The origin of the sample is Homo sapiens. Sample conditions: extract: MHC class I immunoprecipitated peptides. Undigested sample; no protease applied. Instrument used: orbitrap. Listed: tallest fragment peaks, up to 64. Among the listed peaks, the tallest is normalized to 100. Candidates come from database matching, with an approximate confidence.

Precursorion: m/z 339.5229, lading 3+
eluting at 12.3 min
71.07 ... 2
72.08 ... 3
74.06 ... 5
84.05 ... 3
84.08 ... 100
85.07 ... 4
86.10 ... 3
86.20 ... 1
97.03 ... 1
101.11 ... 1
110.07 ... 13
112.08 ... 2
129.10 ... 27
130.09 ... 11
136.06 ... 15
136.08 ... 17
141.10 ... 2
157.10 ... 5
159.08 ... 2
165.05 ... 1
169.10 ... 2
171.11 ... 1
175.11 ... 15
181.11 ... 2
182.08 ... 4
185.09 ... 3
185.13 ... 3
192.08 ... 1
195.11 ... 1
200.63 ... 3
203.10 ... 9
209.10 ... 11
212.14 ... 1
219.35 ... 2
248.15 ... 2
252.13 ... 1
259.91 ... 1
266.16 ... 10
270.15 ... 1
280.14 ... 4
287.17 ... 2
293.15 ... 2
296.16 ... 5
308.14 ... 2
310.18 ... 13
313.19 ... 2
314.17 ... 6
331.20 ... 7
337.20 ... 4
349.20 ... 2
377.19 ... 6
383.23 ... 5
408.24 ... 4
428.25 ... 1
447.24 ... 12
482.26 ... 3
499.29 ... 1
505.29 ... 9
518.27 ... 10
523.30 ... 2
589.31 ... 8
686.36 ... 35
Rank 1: KTTPAAHKY
Estimated probability: 99%
Modifications: none; Chemical formula: C46H73N13O13; Theoretical neutral mass: 1015.5451 Da; Precursor mass error: +1.8 ppm; Explained intensity: 63%; Bond coverage: 6 of 8; From protein: MIF4G domain-containing protein (MIF4GD, A9UHW6); Protein's organism: Homo sapiens; Neutral mass: 1015.547 Da
Peak annotations: 74.06 -> immonium T | 84.08 -> immonium K-17 | 101.11 -> a1 | 110.07 -> immonium H | 136.08 -> immonium Y | 157.10 -> b3-18^2 | 182.08 -> y1 | 212.14 -> b2-18 | 252.13 -> int. TPA-18 | 270.15 -> int. TPA | 280.14 -> int. AAH | 293.15 -> y2-17 | 310.18 -> y2 | 313.19 -> b3-18 | 314.17 -> b3-17 | 331.20 -> b3 | 337.20 -> int. AHK | 377.19 -> int. PAAH | 408.24 -> int. AAHK | 428.25 -> b4 | 447.24 -> y3 | 482.26 -> b5-17 | 499.29 -> b5 | 505.29 -> int. PAAHK | 518.27 -> y4 | 589.31 -> y5 | 686.36 -> y6